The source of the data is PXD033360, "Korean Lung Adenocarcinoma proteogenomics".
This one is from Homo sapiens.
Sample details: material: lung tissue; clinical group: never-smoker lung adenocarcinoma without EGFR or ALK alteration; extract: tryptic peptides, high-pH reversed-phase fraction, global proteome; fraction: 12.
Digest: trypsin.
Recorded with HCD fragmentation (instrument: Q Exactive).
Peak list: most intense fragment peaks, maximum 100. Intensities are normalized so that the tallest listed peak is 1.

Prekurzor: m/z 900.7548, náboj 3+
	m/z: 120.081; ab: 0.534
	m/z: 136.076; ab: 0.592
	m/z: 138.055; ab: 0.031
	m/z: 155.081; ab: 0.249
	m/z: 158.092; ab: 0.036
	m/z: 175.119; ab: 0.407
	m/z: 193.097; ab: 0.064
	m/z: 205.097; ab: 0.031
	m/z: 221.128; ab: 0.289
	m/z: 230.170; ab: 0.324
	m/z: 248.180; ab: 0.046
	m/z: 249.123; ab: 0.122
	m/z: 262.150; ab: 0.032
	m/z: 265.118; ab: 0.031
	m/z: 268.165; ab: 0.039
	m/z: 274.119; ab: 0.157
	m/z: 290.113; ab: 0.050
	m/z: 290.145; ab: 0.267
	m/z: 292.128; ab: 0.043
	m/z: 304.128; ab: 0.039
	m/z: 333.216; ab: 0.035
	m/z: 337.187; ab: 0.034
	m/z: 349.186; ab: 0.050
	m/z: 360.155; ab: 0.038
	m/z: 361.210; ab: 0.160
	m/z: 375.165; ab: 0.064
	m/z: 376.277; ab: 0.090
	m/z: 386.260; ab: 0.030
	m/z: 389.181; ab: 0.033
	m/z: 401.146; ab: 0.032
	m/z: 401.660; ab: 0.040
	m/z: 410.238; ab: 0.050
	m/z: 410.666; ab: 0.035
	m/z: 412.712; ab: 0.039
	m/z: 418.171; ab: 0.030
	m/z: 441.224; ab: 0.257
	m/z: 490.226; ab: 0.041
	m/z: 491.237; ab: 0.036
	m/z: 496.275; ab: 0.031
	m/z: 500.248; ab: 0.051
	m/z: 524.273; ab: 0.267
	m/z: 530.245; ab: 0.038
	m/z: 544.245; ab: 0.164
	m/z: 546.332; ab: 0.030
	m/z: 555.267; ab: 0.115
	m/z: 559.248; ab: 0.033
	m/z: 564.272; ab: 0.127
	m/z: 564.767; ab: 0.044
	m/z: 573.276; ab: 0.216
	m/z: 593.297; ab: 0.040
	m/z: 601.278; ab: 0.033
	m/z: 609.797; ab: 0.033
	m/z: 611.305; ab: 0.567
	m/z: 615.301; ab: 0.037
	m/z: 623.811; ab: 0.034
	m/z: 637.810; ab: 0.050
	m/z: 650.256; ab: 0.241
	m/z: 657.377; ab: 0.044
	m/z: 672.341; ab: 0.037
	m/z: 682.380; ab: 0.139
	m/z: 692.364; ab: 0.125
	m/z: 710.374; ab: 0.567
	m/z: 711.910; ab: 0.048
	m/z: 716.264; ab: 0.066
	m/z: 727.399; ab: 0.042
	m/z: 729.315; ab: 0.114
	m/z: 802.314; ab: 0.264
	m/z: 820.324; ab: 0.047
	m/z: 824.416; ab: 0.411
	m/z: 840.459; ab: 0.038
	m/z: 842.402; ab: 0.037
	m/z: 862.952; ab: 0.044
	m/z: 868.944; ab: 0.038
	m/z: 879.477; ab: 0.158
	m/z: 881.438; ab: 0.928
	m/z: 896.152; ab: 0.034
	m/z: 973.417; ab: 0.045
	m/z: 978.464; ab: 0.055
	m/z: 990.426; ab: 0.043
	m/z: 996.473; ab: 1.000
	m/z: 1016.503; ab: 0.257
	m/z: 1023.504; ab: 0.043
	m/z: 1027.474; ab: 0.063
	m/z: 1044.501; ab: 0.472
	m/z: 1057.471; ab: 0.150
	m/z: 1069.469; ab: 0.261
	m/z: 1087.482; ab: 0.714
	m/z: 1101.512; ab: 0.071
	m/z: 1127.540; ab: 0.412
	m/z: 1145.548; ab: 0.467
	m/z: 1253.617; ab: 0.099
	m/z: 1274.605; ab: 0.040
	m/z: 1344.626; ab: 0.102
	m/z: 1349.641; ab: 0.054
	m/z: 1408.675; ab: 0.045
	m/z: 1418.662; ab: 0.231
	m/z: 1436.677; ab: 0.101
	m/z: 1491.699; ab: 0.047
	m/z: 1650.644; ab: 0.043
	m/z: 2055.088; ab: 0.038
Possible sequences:
1. [TMT6plex]-MYSVNGYTFGSLPGLSM[Oxidation]C[Carbamidomethyl]AEDR - 90%
Molecular formula: C113[13C]4H179N28[15N]O38S3 | Calculated monoisotopic mass: 2699.2233 Da | Precursor mass error: +7.1 ppm | Intensity explained: 66% | Backbone bonds with an ion: 14 of 21 | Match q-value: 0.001 | Taxon: Homo sapiens | Neutral mass: 2699.243 Da
Fragment matches:
immonium F 120.081
immonium Y 136.076
internal PG 155.081
y1-17 158.092
y1 175.119
internal FG 205.097
internal TF-28 221.128
tag ion 230.170
internal TF 249.123
internal YT 265.118
internal LPG 268.165
internal FGS-18 274.119
y2 290.145
internal FGS 292.128
a1 333.216
b1 361.210
y4 490.226
a2 496.275
b2 524.273
b3-18 593.297
b3 611.305
y5 650.256
a4 682.380
b4-18 692.364
b4 710.374
y7-64 820.324
b5 824.416
b6 881.438
y9-64 990.426
a7 1016.503
b7-17 1027.474
b7 1044.501
y10-64 1087.482
b8-18 1127.540
b8 1145.548
b9-18 1274.605
y13-64 1344.626
b10 1349.641
a11 1408.675
b11-18 1418.662
b11 1436.677